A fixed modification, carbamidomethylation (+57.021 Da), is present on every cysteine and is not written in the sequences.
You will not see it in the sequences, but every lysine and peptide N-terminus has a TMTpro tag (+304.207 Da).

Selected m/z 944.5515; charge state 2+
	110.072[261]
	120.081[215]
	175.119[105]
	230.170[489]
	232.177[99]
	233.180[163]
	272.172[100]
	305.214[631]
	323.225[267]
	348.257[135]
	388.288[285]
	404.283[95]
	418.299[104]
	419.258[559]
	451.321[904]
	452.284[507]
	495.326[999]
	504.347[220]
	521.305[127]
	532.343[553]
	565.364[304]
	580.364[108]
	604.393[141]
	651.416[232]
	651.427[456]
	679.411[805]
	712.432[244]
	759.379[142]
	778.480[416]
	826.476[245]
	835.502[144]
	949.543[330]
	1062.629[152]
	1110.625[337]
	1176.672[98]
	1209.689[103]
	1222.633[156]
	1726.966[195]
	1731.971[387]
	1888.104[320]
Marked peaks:
y1: 451.32
y2: 565.36
y3: 712.43
y4: 826.48
y7: 1110.63
y8: 1209.69
b1: 419.26
b2: 532.34
b3: 679.41
b4: 778.48
b5: 835.50
b6: 949.54
b7: 1062.63
b8: 1176.67
a2: 504.35
a3: 651.42
p: 1888.10
immonium F: 120.08
cleaved tag: 305.21
Rank 1: NLFVGNLNFNK (99%)
Mods: only the fixed ones
Formula: C75[13C]14H140N18[15N]4O22
Calculated mass: 1887.0864 Da
Precursor mass error: +1.1 ppm
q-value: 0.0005
Source protein: Nucleolin (NCL, P19338)
Protein positions: 308-318
Neutral mass: 1887.088 Da
Order not shown by the fragments: none

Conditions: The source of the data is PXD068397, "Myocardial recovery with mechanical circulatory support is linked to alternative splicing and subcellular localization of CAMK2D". Biological source: Homo sapiens. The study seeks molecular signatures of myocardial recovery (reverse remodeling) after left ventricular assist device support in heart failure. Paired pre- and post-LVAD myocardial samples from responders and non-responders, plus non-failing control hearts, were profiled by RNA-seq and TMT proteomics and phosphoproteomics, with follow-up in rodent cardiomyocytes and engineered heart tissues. Heart tissue reduced/alkylated (TCEP, chloroacetamide), SP3 Lys-C/trypsin digestion, TiO2 then Fe-NTA phosphopeptide enrichment, TMTpro labelling, high-pH reversed-phase fractionation into 12 fractions, nanoLC C18 on Q Exactive HF-X, DDA top15 HCD. Proteins were proteolysed with trypsin. Analysis was carried out on Q Exactive HF-X. Processing: isotope clusters collapsed and converted to charge 1; other peaks left as measured.